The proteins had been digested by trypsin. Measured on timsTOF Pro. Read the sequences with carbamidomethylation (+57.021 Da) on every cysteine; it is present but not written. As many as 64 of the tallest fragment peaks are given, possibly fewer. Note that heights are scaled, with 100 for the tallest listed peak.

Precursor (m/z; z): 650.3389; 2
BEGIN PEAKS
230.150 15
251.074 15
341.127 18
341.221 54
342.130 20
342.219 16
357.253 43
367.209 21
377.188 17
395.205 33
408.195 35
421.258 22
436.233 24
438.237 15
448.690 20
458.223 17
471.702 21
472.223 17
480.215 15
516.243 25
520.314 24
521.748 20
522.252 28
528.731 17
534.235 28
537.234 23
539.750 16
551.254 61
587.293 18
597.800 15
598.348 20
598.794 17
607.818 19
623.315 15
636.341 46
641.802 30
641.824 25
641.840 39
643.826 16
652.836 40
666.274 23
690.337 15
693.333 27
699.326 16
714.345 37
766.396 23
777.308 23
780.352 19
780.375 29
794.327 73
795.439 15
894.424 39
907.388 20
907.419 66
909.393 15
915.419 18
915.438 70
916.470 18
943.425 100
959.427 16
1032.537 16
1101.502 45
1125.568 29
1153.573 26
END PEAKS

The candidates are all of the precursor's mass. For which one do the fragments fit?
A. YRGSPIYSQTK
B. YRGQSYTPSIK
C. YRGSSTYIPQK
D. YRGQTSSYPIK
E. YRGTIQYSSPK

D, peptide YRGQTSSYPIK.

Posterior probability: 0.95
Interpreted peaks: 943.43 = b(8), 915.44 = a(8), 357.25 = y(3), 1125.57 = a(10), 693.33 = b(6), 1153.57 = b(10), 641.82 = prec-NH3++, 520.31 = y(4), 780.35 = b(7), 377.19 = b(3), 472.22 = b(8)++, 795.44 = y(7)
Probably mixed in: KDDVQQMNPPK (2+), giving 341.22 = y(3), 458.22 = b(4), 714.35 = b(6), 959.43 = b(8)